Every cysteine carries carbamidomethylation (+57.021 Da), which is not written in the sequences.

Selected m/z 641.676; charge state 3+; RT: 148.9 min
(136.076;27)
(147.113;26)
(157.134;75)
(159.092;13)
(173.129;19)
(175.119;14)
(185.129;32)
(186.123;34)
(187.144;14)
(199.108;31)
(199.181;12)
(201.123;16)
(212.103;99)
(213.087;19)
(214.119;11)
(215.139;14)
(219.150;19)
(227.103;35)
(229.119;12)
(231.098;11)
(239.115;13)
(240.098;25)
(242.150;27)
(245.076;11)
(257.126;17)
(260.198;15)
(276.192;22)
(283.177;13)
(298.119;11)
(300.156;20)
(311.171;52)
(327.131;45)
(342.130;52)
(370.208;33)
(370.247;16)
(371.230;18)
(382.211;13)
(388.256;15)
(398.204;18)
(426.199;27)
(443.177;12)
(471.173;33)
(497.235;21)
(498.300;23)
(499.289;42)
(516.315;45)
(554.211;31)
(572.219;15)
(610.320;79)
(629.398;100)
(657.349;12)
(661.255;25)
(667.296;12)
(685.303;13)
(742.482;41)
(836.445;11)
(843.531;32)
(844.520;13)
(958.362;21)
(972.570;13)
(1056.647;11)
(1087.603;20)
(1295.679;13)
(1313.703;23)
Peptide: AIDPNVPEDETLIQQIK, probability 99%
Modified residues: none | Elemental formula: C84H139N21O30 | Theoretical neutral mass: 1921.9997 Da | Explained intensity: 55% | Bonds covered: 12 of 16 | Source protein: Calcium-activated chloride channel regulator 1 (CLCA1, A8K7I4) | Organism: Homo sapiens
Labelled peaks: 147.113 [y1], 157.134 [a2], 185.129 [b2], 260.198 [y2], 300.156 [b3], 311.171 [internal PNV], 327.131 [internal DPN], 342.130 [internal PED], 370.208 [internal IQQ], 370.247 [y3-H2O], 371.230 [y3-NH3], 388.256 [y3], 426.199 [internal DPNV], 471.173 [internal PEDE], 499.289 [y4-NH3], 516.315 [y4], 572.219 [internal PEDET], 610.320 [b6], 629.398 [y5], 657.349 [y11 2+], 685.303 [internal PEDETL], 742.482 [y6], 843.531 [y7], 972.570 [y8], 1087.603 [y9], 1295.679 [y11-H2O], 1313.703 [y11]

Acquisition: The specimen is from Homo sapiens. The fragments were produced by HCD.